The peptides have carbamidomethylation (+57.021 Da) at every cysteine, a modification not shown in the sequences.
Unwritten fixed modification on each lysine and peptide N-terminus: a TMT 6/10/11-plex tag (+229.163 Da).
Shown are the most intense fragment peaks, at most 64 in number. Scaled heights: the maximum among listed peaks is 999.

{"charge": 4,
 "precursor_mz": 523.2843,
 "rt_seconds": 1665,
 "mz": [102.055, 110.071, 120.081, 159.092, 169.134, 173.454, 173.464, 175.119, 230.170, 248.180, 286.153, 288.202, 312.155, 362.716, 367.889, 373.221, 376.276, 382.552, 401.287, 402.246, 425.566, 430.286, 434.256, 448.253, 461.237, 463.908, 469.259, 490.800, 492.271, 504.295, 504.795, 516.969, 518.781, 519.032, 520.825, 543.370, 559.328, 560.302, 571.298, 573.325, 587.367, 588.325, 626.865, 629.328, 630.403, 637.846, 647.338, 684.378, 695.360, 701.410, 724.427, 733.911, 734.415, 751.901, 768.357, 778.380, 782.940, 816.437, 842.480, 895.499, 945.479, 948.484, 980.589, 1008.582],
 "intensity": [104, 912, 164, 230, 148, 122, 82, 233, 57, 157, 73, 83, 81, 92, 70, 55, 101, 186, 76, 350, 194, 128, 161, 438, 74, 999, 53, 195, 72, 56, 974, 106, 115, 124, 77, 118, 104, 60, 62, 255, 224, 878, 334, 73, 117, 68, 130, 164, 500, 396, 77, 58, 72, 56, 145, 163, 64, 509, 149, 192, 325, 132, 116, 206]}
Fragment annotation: imm(E) (102.055) | imm(H) (110.071) | imm(F) (120.081) | imm(W) (159.092) | y1+ (175.119) | intact tag (230.170) | y4-NH3++ (286.153) | y2+ (288.202) | b7+++ (382.552) | y3+ (402.246) | b8+++ (425.566) | b5++ (448.253) | b9+++ (463.908) | b6++ (504.795) | precursor-H2O++++ (518.781) | precursor-NH3++++ (519.032) | y4-NH3+ (571.298) | b7++ (573.325) | y4+ (588.325) | b8-NH3++ (629.328) | b8++ (637.846) | y5-NH3+ (684.378) | b9++ (695.360) | y5+ (701.410) | b10++ (751.901) | y6+ (816.437) | b5+ (895.499) | y7+ (945.479) | a6+ (980.589) | b6+ (1008.582)
Putative peptide: RFNTFIHEDIWNIR
Est. probability: 0.99
Runners-up: none found
Precursor error: +1.0 ppm
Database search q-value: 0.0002
Organism: Homo sapiens
Observed mass: 2089.108 Da
Stretches of unproven order: R1-F5

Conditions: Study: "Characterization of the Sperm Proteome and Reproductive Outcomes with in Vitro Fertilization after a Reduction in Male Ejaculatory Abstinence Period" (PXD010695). The sample analysed here came from Homo sapiens. Conditions of this sample: material: sperm from semen; clinical group: normal. Proteins were subjected to digestion with trypsin. These are HCD spectra acquired on Orbitrap Fusion.